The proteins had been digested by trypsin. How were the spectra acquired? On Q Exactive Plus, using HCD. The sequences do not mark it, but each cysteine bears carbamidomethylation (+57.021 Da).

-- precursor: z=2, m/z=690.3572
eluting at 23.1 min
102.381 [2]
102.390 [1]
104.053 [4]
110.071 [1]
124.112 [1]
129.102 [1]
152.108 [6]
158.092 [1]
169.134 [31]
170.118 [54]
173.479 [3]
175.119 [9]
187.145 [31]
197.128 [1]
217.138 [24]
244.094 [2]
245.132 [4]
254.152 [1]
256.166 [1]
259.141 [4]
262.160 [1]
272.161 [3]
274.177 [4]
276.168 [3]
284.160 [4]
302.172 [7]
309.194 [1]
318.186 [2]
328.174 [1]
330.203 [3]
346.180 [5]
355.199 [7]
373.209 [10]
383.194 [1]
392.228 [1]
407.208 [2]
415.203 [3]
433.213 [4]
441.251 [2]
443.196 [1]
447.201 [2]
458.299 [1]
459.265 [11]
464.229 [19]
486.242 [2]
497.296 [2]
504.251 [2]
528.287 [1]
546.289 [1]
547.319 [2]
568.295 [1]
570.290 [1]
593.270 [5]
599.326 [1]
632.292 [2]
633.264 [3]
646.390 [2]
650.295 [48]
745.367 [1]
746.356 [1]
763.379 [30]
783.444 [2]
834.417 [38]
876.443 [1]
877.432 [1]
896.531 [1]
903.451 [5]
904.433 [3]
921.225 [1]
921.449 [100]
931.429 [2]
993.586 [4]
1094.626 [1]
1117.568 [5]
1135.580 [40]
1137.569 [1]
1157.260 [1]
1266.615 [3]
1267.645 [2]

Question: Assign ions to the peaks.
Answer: immonium M = 104.053 | y1-17 = 158.092 | y1 = 175.119 | a2 = 217.138 | internal-GEG = 244.094 | b2 = 245.132 | internal-SAI-18 = 254.152 | y2-17 = 259.141 | internal-SAI = 272.161 | internal-K[+86.0368]S-28 = 274.177 | y2 = 276.168 | internal-K[+86.0368]S-18 = 284.160 | internal-K[+86.0368]S = 302.172 | internal-MK[+86.0368]-28 = 318.186 | internal-MK[+86.0368] = 346.180 | internal-K[+86.0368]SA-18 = 355.199 | internal-K[+86.0368]SA = 373.209 | y3 = 407.208 | internal-MK[+86.0368]S-18 = 415.203 | internal-MK[+86.0368]S = 433.213 | b3-18 = 441.251 | y4-17 = 447.201 | b3 = 459.265 | y4 = 464.229 | internal-MK[+86.0368]SA = 504.251 | b4-18 = 528.287 | y10(2+) = 568.295 | y5 = 593.270 | b5-18 = 599.326 | y6-17 = 633.264 | y6 = 650.295 | y7-18 = 745.367 | y7-17 = 746.356 | y7 = 763.379 | y8 = 834.417 | y9 = 921.449 | y10-18 = 1117.568 | y10 = 1135.580 | y11 = 1266.615

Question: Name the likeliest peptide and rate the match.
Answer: LMK[+86.0368]SAIGEGMTR
P(correct): 90%

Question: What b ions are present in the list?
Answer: b2 and b3.

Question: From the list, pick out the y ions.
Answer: y1, y2, y3, y4, y5, y6, y7, y8, y9, y10 and y11.

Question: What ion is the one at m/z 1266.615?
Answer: The m/z 1266.615 peak is y11, meaning the last 11 residues (MKSAIGEGMTR), charge 1+.

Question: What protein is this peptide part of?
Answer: V-type proton ATPase subunit B, kidney isoform (Atp6v1b1, Q91YH6), residues 395 to 406 (other genes whose proteins hold it: 1).